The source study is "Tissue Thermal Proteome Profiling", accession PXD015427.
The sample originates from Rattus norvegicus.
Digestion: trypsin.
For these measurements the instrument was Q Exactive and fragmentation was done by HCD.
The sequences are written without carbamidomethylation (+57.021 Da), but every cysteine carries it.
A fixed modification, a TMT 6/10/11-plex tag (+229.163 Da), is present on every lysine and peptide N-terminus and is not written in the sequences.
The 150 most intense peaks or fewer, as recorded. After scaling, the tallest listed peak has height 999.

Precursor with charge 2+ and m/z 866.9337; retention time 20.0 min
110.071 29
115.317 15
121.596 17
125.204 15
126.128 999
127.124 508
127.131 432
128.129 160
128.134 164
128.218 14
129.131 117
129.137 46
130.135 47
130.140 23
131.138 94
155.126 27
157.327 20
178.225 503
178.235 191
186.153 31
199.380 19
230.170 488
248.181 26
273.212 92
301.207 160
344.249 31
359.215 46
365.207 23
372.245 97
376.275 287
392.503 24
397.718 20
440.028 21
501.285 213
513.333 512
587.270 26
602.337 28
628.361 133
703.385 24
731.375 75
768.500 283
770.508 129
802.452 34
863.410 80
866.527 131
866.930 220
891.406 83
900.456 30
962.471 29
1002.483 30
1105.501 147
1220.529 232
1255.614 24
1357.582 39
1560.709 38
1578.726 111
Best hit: AAETECVDN[Deamidated]HK
Est. probability: 99%
Error: +1.4 ppm
Backbone bonds with an ion: 9 of 10
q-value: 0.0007
Protein match: Crystallin beta-gamma domain containing 3 (Crybg3, M0RDY6)
Protein positions: 1432-1442
Precursor neutral mass: 1731.853 Da
Peak annotations: 110.071 is imm. H, 126.128 is reporter ion, 127.124 is reporter ion, 127.131 is reporter ion, 128.129 is reporter ion, 128.134 is reporter ion, 129.131 is reporter ion, 129.137 is reporter ion, 130.135 is reporter ion, 130.140 is reporter ion, 131.138 is reporter ion, 230.170 is whole tag, 273.212 is a1, 301.207 is b1, 344.249 is a2, 372.245 is b2, 376.275 is y1, 501.285 is b3, 513.333 is y2, 602.337 is b4, 628.361 is y3, 703.385 is a5, 731.375 is b5, 863.410 is a6, 866.930 is p++, 891.406 is b6, 1002.483 is y6, 1105.501 is b8, 1220.529 is b9, 1357.582 is b10